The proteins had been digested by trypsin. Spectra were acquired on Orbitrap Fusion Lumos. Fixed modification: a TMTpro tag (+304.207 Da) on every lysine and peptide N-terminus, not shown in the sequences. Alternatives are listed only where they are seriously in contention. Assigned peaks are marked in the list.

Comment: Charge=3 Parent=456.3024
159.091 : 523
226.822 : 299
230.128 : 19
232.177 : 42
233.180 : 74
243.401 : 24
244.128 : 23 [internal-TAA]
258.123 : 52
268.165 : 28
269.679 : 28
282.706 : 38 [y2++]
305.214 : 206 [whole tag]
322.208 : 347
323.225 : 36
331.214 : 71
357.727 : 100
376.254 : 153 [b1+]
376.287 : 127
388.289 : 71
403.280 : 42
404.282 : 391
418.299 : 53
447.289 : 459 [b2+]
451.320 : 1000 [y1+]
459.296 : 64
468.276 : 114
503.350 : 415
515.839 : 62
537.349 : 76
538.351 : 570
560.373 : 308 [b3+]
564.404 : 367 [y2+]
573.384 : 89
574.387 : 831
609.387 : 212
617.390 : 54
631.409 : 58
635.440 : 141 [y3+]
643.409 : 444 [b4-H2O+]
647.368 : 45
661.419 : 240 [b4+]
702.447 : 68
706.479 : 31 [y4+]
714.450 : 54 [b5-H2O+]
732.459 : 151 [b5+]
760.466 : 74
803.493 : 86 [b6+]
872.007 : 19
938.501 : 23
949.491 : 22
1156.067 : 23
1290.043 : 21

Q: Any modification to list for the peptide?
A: None to report.

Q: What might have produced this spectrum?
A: AALTAALK
Posterior probability: 99%
Runners-up: n/a

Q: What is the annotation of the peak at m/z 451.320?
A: m/z 451.320 corresponds to y1+, i.e. the last residue (K), charge 1+.

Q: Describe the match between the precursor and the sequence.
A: The theoretical m/z is 456.3020, which gives an error of +0.9 ppm.

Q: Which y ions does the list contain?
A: y1, y2, y3 and y4.

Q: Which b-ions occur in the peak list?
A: b1, b2, b3, b4, b5 and b6.